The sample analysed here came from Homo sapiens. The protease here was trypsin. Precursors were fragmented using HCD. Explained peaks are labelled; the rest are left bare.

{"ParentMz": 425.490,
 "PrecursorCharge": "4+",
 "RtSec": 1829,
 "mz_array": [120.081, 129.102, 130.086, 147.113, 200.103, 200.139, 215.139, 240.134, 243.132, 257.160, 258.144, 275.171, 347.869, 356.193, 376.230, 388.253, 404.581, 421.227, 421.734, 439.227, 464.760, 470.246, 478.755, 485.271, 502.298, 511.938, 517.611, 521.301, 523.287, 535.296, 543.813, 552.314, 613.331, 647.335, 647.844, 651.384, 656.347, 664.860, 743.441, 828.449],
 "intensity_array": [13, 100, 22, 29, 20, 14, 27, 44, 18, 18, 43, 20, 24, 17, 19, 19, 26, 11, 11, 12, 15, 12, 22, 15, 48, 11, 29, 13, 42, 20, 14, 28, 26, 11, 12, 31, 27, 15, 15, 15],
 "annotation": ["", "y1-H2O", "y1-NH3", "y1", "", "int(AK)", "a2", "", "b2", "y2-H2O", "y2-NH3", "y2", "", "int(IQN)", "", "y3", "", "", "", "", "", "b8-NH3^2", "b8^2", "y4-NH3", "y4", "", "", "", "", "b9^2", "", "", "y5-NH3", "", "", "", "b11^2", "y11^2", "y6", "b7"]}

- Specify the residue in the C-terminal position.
  Lysine, symbol K.

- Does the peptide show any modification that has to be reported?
  No, none.

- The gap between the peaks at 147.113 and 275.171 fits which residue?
  A gap of 128.058 fits glutamine (Q), residue mass 128.059.

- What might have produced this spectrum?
  1. LEKEEAKQIQNLQK (confident, 99%)

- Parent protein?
  cAMP-dependent protein kinase type I-alpha regulatory subunit (PRKAR1A, P10644), residues 57 to 70.

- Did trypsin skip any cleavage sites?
  The missed-cleavage count is 2, with no cut after K3 and K7.

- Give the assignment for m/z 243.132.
  Peak at m/z 243.132, assigned b2: the first 2 residues (LE), charge 1+.

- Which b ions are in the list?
  b2, b7, b8, b9 and b11.